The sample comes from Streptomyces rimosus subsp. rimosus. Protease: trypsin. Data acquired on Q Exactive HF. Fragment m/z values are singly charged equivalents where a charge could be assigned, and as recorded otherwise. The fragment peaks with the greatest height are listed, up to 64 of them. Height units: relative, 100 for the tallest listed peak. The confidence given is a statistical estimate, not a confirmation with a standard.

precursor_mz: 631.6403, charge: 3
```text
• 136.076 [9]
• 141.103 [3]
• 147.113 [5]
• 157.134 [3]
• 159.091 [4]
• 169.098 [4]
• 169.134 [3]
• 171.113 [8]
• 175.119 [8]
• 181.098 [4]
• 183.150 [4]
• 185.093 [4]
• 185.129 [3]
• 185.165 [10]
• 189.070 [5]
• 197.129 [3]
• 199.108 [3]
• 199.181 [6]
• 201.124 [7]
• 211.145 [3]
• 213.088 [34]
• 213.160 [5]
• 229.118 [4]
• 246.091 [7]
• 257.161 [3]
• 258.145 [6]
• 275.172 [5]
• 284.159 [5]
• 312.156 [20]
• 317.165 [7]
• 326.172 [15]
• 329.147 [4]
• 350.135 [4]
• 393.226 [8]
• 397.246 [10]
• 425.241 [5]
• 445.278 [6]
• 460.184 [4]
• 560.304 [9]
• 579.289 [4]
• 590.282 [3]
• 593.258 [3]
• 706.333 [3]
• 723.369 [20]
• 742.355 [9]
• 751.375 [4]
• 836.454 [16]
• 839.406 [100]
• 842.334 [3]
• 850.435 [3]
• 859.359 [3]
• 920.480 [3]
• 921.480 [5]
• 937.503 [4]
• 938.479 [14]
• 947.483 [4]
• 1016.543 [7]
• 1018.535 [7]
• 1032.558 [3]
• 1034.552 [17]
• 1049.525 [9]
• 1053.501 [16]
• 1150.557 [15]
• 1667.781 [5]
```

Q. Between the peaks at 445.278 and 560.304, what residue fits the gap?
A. Measured gap 115.026 versus residue mass 115.027: a match to aspartate (D).

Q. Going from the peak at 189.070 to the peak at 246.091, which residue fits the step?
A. The residue matching the gap of 57.021 is glycine (G), residue mass 57.021.

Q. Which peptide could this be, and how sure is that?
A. MGGVDLDGNPTLYDAVQK
Confidence in the match: confident, 99%
Next best: none found

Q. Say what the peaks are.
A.
  147.113 y1
  275.172 y2
  445.278 y4
  560.304 y5
  723.369 y6
  836.454 y7
  937.503 y8
  1034.552 y9
  189.070 b2
  246.091 b3
  460.184 b5
  859.359 b9
  257.161 y2-H2O
  258.145 y2-NH3
  920.480 y8-NH3
  1016.543 y9-H2O
  842.334 b9-NH3
  329.147 int(GGVD)
  350.135 int(YDA)
  590.282 int(PTLYD)
  136.076 immonium Y

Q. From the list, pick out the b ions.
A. b2, b3, b5 and b9.

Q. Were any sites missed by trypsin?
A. No, none.